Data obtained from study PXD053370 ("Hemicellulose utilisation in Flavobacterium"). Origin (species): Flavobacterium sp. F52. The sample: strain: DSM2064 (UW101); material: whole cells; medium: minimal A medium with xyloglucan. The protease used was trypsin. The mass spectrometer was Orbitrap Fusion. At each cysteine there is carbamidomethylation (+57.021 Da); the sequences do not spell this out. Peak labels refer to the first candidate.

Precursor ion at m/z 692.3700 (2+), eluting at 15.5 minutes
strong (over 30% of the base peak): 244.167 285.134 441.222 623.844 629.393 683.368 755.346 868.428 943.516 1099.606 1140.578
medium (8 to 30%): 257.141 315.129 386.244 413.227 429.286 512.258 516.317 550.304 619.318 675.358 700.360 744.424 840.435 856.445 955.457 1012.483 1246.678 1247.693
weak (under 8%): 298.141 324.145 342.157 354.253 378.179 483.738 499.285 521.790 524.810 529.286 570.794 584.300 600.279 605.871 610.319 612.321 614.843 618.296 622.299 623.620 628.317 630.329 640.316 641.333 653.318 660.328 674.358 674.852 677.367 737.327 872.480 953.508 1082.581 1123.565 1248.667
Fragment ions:
  244.167 y2
  257.141 a2
  285.134 b2
  315.129 int(AQD)
  324.145 b3-H2O
  342.157 b3
  378.179 b7(2+)
  413.227 a4
  429.286 y4
  441.222 b4
  499.285 y5-NH3
  512.258 b5
  516.317 y5
  521.790 y10(2+)
  550.304 y11(2+)
  570.794 b11(2+)
  610.319 b12-H2O(2+)
  612.321 a6
  614.843 y12-H2O(2+)
  619.318 b12(2+)
  622.299 b6-H2O
  623.844 y12(2+)
  629.393 y6
  640.316 b6
  683.368 p-H2O(2+)
  737.327 b7-H2O
  744.424 y7
  755.346 b7
  840.435 a8
  868.428 b8
  872.480 y8
  943.516 y9
  955.457 b9
  1012.483 b10
  1082.581 y11-NH3
  1099.606 y11
  1123.565 b11-NH3
  1140.578 b11
  1246.678 y12
Proposed sequence: HFGVAQDLSGKPK
Confidence in the match: confident, 99%
Modifications: none; Intensity explained: 82%; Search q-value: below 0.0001; Order not shown by the fragments: none